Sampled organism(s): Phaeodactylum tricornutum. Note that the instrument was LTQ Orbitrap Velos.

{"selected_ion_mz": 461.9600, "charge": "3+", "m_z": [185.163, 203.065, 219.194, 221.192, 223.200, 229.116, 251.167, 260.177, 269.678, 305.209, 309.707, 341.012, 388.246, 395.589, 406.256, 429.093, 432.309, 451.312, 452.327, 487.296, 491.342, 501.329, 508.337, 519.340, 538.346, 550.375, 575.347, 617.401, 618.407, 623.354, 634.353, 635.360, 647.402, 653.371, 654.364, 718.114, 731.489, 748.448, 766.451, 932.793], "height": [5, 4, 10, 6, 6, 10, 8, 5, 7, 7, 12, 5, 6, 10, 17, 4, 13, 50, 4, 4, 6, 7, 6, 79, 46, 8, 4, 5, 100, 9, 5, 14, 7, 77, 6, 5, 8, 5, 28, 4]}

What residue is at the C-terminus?
K, lysine.

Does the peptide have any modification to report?
Modified: yes (an iTRAQ 8-plex tag on the N-terminus and an iTRAQ 8-plex tag on K7).

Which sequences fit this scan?
(itraq8)-TIVIDSK(itraq8) (almost certain, 99%)

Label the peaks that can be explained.
618.407	b3
519.340	b2
653.371	y3
451.312	y1
538.346	y2
766.451	y4
406.256	b1
635.360	y3-18
229.116	ID internal
731.489	b4
305.209	cleaved tag
269.678	y2(2+)
501.329	b2-18
654.364	y3+i
491.342	a2
748.448	y4-18
203.065	DS internal

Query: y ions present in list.
y1, y2, y3 and y4.

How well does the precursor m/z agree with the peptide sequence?
Calculation gives m/z 461.9604, hence an error of -0.9 ppm.